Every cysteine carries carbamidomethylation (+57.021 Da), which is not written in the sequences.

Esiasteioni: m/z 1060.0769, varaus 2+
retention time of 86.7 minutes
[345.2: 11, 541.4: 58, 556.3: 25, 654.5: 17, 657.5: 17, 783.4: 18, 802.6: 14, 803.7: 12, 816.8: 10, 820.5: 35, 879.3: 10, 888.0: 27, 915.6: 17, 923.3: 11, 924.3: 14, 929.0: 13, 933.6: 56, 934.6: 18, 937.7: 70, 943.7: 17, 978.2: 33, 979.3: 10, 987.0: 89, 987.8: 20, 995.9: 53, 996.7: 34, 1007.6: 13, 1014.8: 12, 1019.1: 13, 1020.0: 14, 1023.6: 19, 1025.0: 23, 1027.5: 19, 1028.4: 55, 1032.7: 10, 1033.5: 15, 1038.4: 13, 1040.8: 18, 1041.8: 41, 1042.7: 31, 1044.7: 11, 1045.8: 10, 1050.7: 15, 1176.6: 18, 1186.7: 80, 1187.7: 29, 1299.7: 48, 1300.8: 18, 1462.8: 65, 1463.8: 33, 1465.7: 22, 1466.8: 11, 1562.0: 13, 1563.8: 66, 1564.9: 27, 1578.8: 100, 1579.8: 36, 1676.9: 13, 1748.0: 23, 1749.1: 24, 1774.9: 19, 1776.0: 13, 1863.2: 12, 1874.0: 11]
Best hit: KKDALTYIENCELPVVVK - 0.99
PTMs: only the fixed ones
Theoretical neutral mass: 2118.1395 Da
Precursor mass error: -0.1 ppm
Matched intensity: 68%
Bonds covered: 12 of 17
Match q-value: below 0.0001
Protein match: Phosphoribosylamine--glycine ligase (purD, P65895)
Protein positions: 127-144
Taxon: Staphylococcus aureus
Measured neutral mass: 2118.139 Da
Order taken from the database: K2-D3, E9-N10, C11-E12, P14-V15, V17-K18
What each peak is:
y3 345.2
y5 541.4
b5 556.3
y6 654.5
b6 657.5
b7-18 802.6
b7 820.5
b15^2 888.0
b8-18 915.6
b8 933.6
b8 iso1 934.6
b16^2 937.7
y8 943.7
b17^2 or y17-18^2 987.0
y17^2 995.9
b10 1176.6
y10 1186.7
y10 iso1 1187.7
y11 1299.7
y11 iso1 1300.8
y12 1462.8
y12 iso1 1463.8
b12 1465.7
b12 iso1 1466.8
y13 1563.8
y13 iso1 1564.9
b13 1578.8
b13 iso1 1579.8
y14 1676.9
y15 1748.0
y15 iso1 1749.1
b15 1774.9
b15 iso1 1776.0
b16 1874.0

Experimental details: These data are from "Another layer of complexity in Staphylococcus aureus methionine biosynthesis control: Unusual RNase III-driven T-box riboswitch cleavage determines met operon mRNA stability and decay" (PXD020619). Taxon: Staphylococcus aureus subsp. aureus str. Newman. Experimental condition: strain: Newman; material: cells; medium: chemically defined medium without methionine; treatment: methionine addition after methionine deprivation; dose: 10 mM methionine; time: 60 min after methionine addition; method: Orbitrap Elite, label-free. The sample was digested using trypsin. Acquired with CID fragmentation. Fragment tolerance: 0.5 m/z.